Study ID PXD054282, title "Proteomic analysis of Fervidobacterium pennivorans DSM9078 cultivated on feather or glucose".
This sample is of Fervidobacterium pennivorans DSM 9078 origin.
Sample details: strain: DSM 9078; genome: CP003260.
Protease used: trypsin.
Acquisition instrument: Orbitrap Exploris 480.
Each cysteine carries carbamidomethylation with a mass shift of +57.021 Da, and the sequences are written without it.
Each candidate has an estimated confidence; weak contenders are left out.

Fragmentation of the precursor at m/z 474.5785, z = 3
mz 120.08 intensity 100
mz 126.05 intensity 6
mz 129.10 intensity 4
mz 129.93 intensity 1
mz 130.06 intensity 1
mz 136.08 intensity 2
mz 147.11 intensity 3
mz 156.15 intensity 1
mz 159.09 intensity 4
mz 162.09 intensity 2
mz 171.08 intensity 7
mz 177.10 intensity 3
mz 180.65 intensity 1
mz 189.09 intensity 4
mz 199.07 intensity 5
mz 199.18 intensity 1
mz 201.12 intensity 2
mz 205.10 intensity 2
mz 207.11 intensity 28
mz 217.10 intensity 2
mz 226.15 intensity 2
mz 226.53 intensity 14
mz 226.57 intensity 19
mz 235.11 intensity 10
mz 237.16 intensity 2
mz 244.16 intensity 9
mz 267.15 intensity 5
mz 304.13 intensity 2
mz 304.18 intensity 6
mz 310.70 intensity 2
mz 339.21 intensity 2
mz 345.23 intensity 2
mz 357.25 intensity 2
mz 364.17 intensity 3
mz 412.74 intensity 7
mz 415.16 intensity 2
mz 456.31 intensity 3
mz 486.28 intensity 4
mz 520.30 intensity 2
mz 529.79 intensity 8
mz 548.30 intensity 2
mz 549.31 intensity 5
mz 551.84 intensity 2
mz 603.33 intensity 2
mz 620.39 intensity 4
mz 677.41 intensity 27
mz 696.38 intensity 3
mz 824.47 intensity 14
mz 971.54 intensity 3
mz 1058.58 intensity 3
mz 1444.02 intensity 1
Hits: {"ESFSFFGFGIRK": "very high, 99%"}
Mods: none
Monoisotopic mass: 1420.7139 Da
Bond coverage: 8 of 11
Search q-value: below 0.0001
Protein's organism: Fervidobacterium pennivorans
Residues whose order the peaks leave open: E1-S2, G9-R11
Fragment annotation: 120.08 Imm-F, 129.10 y1-H2O, 147.11 y1, 177.10 int. FG-CO, 189.09 a2, 199.07 b2-H2O, 205.10 int. FG, 207.11 int. SF-CO, 217.10 int. SF-H2O, 235.11 int. SF, 237.16 y4++, 310.70 y5++, 339.21 y6++, 412.74 y7++, 486.28 y8++, 529.79 y9++, 603.33 y10++, 620.39 y5, 677.41 y6, 824.47 y7, 971.54 y8, 1058.58 y9